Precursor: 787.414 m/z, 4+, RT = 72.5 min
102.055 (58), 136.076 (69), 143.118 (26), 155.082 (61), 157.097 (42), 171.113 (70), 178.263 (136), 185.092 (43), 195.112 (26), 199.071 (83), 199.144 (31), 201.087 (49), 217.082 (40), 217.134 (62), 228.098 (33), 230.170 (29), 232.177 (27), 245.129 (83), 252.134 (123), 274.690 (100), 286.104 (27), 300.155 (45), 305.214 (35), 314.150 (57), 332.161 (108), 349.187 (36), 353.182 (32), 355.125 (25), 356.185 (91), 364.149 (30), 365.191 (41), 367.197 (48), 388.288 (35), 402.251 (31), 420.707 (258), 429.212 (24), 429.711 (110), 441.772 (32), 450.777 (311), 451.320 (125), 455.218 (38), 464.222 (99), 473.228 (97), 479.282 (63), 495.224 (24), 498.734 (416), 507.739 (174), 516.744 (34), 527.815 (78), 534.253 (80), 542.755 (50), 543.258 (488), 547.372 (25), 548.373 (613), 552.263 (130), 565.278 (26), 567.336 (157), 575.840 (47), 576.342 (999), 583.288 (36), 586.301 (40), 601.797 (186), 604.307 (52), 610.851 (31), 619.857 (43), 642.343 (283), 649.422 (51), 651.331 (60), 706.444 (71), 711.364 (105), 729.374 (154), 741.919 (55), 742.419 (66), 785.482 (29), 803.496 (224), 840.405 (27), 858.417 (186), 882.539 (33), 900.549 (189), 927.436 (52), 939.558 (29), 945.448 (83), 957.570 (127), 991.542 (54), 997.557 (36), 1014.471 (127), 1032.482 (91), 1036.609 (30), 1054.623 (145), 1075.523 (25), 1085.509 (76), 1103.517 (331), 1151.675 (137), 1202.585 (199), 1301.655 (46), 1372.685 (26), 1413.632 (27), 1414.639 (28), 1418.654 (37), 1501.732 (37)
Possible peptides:
* [+304.2071]-SSYSESSAVVAEYPFSPPGPPGTPK[+304.2071], 0.99
Share of listed intensity explained: 69%; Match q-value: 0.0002; From protein: Titin (Ttn, A2ASS6); Species: Mus musculus; Precursor neutral mass: 3145.627 Da
Peak annotations:
* 102.055 = immonium E
* 136.076 = immonium Y
* 143.118 = int AV-CO
* 155.082 = int PG
* 157.097 = int SP-CO
* 171.113 = int AV
* 185.092 = int SP
* 195.112 = int PP
* 199.071 = int SE-H2O
* 199.144 = int VV
* 201.087 = int AE
* 217.082 = int SE
* 217.134 = int PF-CO
* 245.129 = int PF
* 252.134 = int PPG
* 274.690 = y2 2+
* 300.155 = int VAE
* 305.214 = intact tag
* 314.150 = int PFS-H2O
* 332.161 = int PFS
* 349.187 = int PPGP
* 353.182 = int PPGT
* 364.149 = int AEY
* 402.251 = y5 2+
* 429.212 = int PFSP
* 441.772 = y6-H2O 2+
* 450.777 = y6 2+
* 451.320 = y1
* 479.282 = b2
* 495.224 = int YPFS
* 527.815 = y8 2+
* 548.373 = y2
* 567.336 = y9-H2O 2+
* 576.342 = y9 2+
* 583.288 = int PFSPPG
* 610.851 = y10-H2O 2+
* 619.857 = y10 2+
* 642.343 = b3
* 649.422 = y3
* 706.444 = y4
* 711.364 = b4-H2O
* 729.374 = b4
* 741.919 = y12 2+
* 742.419 = y12 2+ isotope
* 785.482 = y5-H2O
* 803.496 = y5
* 840.405 = b5-H2O
* 858.417 = b5
* 882.539 = y6-H2O
* 900.549 = y6
* 927.436 = b6-H2O
* 939.558 = y7-H2O
* 945.448 = b6
* 957.570 = y7
* 1014.471 = b7-H2O
* 1032.482 = b7
* 1036.609 = y8-H2O
* 1054.623 = y8
* 1075.523 = a8
* 1085.509 = b8-H2O
* 1103.517 = b8
* 1151.675 = y9
* 1202.585 = b9
* 1301.655 = b10
* 1372.685 = b11
* 1501.732 = b12

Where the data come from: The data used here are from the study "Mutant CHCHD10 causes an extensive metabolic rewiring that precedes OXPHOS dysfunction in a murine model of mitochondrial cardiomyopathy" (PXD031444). The sample material stems from Mus musculus. Proteins were cut into peptides with trypsin. Tandem mass spectra were obtained on Orbitrap Fusion Lumos by means of HCD fragmentation.